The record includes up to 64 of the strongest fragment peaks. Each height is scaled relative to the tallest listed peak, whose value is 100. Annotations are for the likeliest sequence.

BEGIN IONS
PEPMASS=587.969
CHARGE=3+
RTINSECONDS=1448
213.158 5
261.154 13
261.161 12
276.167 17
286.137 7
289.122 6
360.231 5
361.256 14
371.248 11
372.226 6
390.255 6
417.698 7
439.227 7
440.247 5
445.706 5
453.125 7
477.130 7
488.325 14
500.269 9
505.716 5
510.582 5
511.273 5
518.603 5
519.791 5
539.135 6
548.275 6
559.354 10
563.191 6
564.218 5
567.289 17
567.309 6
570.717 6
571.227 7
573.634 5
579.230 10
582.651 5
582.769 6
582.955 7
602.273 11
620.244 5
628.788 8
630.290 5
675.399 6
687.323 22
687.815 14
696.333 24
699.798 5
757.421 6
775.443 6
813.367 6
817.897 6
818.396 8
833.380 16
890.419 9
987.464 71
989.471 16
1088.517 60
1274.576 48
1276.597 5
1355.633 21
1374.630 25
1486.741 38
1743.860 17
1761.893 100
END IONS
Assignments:
- int IV, 213.158
- int FI, 261.161
- b2, 276.167
- int VAD, 286.137
- a3, 361.256
- b3-H2O, 371.248
- b3-NH3, 372.226
- y3, 439.227
- y7++, 445.706
- b4, 488.325
- b5, 559.354
- y4, 567.289
- y10++, 602.273
- y11-H2O++, 628.788
- y12++, 687.323
- y5, 696.333
- b7-H2O, 757.421
- b7, 775.443
- y6, 833.380
- y7, 890.419
- y8, 987.464
- y9, 1088.517
- y11, 1274.576
- y12-H2O, 1355.633
- b13, 1486.741
- parent, 1761.893
Sequences that fit:
  KFIVADTPGHEQYTR [99%]
Modified residues: none; Chemical formula: C79H120N22O24; Theoretical neutral mass: 1760.8846 Da; Intensity explained: 67%; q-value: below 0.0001; Source protein: Multifunctional fusion protein (cysC, A0A0H3C9Q7); Species: Caulobacter vibrioides; Precursor neutral mass: 1760.885 Da; Stretches of unproven order: K1-F2, T14-R15

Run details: Taxonomy: Caulobacter vibrioides NA1000. Cleavage enzyme: trypsin. The mass spectrometer was timsTOF Pro.